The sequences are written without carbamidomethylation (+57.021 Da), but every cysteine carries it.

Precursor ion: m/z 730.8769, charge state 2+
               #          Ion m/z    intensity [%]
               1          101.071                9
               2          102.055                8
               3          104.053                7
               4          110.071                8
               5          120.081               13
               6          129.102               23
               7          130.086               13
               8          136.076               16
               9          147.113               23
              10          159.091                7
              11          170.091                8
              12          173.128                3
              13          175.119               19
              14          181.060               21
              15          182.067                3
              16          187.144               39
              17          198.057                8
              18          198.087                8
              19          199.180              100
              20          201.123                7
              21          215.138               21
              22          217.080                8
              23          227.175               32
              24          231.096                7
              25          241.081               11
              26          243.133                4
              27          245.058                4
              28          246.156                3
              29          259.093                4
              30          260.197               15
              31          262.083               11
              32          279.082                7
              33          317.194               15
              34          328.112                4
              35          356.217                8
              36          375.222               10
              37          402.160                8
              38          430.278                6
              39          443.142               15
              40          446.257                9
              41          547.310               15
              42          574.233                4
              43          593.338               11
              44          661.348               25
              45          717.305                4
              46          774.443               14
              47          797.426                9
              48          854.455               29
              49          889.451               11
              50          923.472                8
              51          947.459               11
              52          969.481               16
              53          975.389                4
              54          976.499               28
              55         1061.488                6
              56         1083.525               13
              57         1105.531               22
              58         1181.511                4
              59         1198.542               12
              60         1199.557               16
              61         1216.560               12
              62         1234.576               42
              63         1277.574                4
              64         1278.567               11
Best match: LIEESDINTADIK (confident)
Modified residues: none | Formula: C62H105N15O25 | Backbone bonds with an ion: 11 of 12 | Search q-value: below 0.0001 | Protein: SPTA (MEDL_68691, A0A8S3VPY6) | Species: Mytilus edulis | Precursor neutral mass: 1459.739 Da | Stretches of unproven order: none
Ion assignments:
  102.055 immonium E
  129.102 y1-H2O
  130.086 y1-NH3
  147.113 y1
  199.180 a2
  215.138 internal IE-CO
  217.080 internal ES
  227.175 b2
  231.096 internal EE-CO
  241.081 internal EE-H2O
  243.133 internal IE
  259.093 internal EE
  260.197 y2
  356.217 b3
  375.222 y3
  402.160 internal NTAD
  446.257 y4
  547.310 y5
  661.348 y6
  774.443 y7
  889.451 y8
  976.499 y9
  1105.531 y10
  1216.560 y11-H2O
  1234.576 y11

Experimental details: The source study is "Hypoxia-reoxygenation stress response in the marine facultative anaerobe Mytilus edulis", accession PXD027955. The sample originates from Mytilus edulis. Proteolysis was carried out with trypsin. The mass spectrometer was Q Exactive.